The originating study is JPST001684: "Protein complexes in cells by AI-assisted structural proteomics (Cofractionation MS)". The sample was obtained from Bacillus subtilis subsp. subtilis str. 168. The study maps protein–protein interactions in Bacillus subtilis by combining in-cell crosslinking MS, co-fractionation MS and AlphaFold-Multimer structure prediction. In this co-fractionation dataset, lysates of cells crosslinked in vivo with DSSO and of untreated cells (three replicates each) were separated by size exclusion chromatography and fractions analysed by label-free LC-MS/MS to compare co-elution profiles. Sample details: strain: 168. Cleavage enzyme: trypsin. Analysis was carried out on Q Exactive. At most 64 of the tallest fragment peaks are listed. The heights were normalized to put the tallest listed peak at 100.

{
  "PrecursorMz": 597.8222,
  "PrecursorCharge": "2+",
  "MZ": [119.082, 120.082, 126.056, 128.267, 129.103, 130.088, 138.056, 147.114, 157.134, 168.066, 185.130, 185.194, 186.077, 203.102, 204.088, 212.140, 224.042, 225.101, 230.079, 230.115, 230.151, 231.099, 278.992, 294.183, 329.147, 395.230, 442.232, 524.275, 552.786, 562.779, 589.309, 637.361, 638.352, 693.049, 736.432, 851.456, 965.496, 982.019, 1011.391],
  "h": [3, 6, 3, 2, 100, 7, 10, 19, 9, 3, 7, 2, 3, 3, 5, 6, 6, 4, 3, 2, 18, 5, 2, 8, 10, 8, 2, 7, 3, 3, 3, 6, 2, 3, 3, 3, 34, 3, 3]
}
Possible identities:
1. TKNDVIETFK, secure
Molecular formula: C53H87N13O18
Intensity explained: 74%
Bonds covered: 8 of 9
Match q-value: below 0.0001
From protein: Putative methyltransferase YqeM (yqeM, P54458)
What each peak is: 120.082 [Imm-F], 129.103 [y1-H2O], 130.088 [y1-NH3], 147.114 [y1], 212.140 [b2-H2O], 230.151 [b2], 294.183 [y2], 329.147 [int NDV], 395.230 [y3], 442.232 [b8-H2O++], 524.275 [y4], 589.309 [precursor-NH3++], 637.361 [y5], 736.432 [y6], 851.456 [y7], 965.496 [y8]